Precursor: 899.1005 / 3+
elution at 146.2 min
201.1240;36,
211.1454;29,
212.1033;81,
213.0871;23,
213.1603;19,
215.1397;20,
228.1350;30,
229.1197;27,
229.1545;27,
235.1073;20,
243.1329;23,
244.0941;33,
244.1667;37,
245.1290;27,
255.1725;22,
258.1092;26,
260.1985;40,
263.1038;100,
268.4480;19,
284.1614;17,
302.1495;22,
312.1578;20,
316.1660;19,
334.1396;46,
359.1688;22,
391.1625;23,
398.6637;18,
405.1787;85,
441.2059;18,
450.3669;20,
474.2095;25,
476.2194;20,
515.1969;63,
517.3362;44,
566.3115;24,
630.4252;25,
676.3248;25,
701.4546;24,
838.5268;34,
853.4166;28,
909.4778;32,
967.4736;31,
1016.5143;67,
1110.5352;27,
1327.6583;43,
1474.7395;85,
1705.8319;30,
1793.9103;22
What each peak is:
260.20  y2
517.34  y5
630.43  y6
701.45  y7
838.53  y8
1327.66  y12
1474.74  y13
1016.51  y18++
1110.54  y20++
405.18  b4
476.22  b5
244.09  internal DAG
334.14  internal AFD
391.16  internal FDAG
Candidate peptides:
1. AAFDAGMVDLTEFDC[Carbamidomethyl]DVHAITGVLK - fairly confident
Monoisotopic mass: 2694.2669 Da | Protein match: Rho GTPase-activating protein 44 (NEMVEDRAFT_v1g159777, A7RKJ0) | Protein's organism: Nematostella vectensis | Order taken from the database: A1-D4, G6-M7, V8-E12, D14-V17, T21-V23, L24-K25

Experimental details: Material from Nematostella vectensis was analysed. Recorded for this sample: material: whole polyps (3 females pooled); strain: North Carolina population; treatment: control (20 °C, normal conditions). The proteins had been digested by trypsin. Instrument = Q Exactive; fragmentation = HCD.